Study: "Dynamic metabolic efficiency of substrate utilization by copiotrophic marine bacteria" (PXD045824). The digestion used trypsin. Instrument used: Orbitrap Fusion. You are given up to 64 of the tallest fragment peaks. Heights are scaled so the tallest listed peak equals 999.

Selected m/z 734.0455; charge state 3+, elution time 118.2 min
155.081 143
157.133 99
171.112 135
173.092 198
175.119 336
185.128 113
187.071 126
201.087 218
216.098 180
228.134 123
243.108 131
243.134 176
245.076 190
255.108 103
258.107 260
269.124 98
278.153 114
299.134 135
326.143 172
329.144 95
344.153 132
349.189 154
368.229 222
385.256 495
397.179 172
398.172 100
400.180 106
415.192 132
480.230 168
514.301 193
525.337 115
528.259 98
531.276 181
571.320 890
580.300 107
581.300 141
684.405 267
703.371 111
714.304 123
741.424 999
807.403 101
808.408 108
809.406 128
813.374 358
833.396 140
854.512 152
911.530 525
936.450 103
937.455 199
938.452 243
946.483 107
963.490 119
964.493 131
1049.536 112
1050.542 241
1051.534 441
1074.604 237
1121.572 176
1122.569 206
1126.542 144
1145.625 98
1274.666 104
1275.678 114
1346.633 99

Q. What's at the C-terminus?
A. Residue: arginine (R).

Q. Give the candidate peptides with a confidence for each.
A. AEGAAADAGVIEAYGLGLGEPIR
Estimated probability: 99%

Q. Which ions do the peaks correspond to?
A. 171.112 [int. GL]; 173.092 [a_2]; 175.119 [y_1]; 187.071 [int. EG]; 201.087 [b_2]; 228.134 [int. AGV]; 243.134 [int. IE]; 258.107 [b_3]; 329.144 [b_4]; 368.229 [y_3-NH3]; 385.256 [y_3]; 400.180 [b_5]; 514.301 [y_4]; 571.320 [y_5]; 684.405 [y_6]; 714.304 [b_9]; 741.424 [y_7]; 813.374 [b_10]; 854.512 [y_8]; 911.530 [y_9]; 963.490 [y_20-NH3++]; 1074.604 [y_10]; 1126.542 [b_13]; 1145.625 [y_11]; 1274.666 [y_12]; 1275.678 [y_12 M+1]; 1346.633 [b_15]

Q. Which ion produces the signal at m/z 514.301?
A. The peak at m/z 514.301 comes from y_4, that is, the last 4 residues (EPIR), charge 1+.

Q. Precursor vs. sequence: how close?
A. The theoretical m/z is 734.0463, which gives an error of -1.1 ppm.

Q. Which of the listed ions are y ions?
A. y1, y3, y4, y5, y6, y7, y8, y9, y10, y11 and y12.

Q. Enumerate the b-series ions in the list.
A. b2, b3, b4, b5, b9, b10, b13 and b15.